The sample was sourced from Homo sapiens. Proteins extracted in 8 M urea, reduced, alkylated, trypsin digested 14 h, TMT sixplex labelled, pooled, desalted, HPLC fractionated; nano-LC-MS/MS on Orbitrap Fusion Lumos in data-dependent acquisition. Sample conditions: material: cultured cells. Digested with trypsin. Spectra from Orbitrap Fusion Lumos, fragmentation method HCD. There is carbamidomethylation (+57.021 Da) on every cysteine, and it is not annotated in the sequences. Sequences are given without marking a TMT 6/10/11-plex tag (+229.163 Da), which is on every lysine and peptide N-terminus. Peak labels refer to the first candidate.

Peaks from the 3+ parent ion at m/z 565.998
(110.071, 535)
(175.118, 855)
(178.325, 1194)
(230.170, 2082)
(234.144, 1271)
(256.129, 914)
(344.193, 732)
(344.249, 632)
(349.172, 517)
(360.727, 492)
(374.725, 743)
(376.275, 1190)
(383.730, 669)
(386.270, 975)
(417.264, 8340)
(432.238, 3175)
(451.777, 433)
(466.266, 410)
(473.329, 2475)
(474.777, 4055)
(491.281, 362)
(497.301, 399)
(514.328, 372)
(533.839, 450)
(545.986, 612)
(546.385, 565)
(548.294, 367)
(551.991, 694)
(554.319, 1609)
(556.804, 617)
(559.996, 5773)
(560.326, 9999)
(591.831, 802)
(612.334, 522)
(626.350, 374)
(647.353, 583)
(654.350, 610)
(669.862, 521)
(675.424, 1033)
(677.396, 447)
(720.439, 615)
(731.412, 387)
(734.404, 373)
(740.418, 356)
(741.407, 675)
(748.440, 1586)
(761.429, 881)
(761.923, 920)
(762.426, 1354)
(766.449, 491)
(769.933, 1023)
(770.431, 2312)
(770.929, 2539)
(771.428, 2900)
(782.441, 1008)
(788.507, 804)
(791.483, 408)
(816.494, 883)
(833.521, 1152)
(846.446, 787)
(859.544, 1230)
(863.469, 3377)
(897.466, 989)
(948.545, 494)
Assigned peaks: 376.275 y_1 +K | 473.329 y_2 +P | 833.521 y_5 +GFR | 417.264 y_5²⁺ | 948.545 y_6 +N[Deamidated] | 474.777 y_6²⁺ | 591.831 y_8²⁺ +PH | 386.270 b_1 +R | 514.328 b_2 +Q | 748.440 b_4 +PH | 374.725 b_4²⁺ | 863.469 b_5 +N[Deamidated] | 432.238 b_5²⁺ | 612.334 b_8²⁺ +GFR | 816.494 y_5-NH3 | 466.266 y_6-NH3²⁺ | 647.353 y_9-NH3²⁺ | 497.301 b_2-NH3 | 731.412 b_4-NH3 | 846.446 b_5-NH3 | 559.996 precursor-H2O³⁺ | 560.326 precursor-NH3³⁺ | 110.071 H immonium | 230.170 tag ion
Ranking:
#1 RQPHN[Deamidated]GFRPK (almost certain, 98%)
Mods: deamidation on N5
Explained intensity: 59%
Bond coverage: 6 of 9
Source protein: SPATS2-like protein (SPATS2L, Q9NUQ6)
Species: Homo sapiens